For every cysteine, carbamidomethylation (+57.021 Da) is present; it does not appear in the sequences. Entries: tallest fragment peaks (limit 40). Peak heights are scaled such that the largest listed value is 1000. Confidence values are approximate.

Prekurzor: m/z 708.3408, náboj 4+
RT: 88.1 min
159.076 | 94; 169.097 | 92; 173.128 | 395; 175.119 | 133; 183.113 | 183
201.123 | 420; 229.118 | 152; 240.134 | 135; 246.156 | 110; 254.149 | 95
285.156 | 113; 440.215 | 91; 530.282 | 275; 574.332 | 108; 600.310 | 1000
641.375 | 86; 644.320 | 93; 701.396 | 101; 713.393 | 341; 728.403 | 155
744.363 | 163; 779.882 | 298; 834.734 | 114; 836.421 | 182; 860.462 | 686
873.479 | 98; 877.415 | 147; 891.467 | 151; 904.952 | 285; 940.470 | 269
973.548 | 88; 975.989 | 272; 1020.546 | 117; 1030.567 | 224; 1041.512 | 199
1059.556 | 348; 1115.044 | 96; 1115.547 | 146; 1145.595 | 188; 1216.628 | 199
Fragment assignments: 159.076 int TG; 173.128 a2+; 175.119 y1+; 183.113 b2-H2O+; 201.123 b2+; 240.134 b3-H2O+; 574.332 y5+; 644.320 y12++; 744.363 y14++; 779.882 y15++; 834.734 y24+++; 836.421 y16++; 877.415 y26+++; 904.952 y17++; 940.470 y18++; 975.989 y19++; 1041.512 y20++; 1115.044 y21++; 1115.547 y21++ isotope
Hits:
  VTGAGDTFMAAHIAAEAQGADRDQALSR - strong, 90%
Organism: Ruegeria pomeroyi

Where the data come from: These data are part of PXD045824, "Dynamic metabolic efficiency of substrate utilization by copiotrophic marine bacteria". Organisms in this study: Alteromonas macleodii and Ruegeria pomeroyi DSS-3. Experimental condition: strain: DSS-3; material: cells; medium: glucose + acetate. The sample was digested using trypsin. Mass spectrometer: Orbitrap Fusion.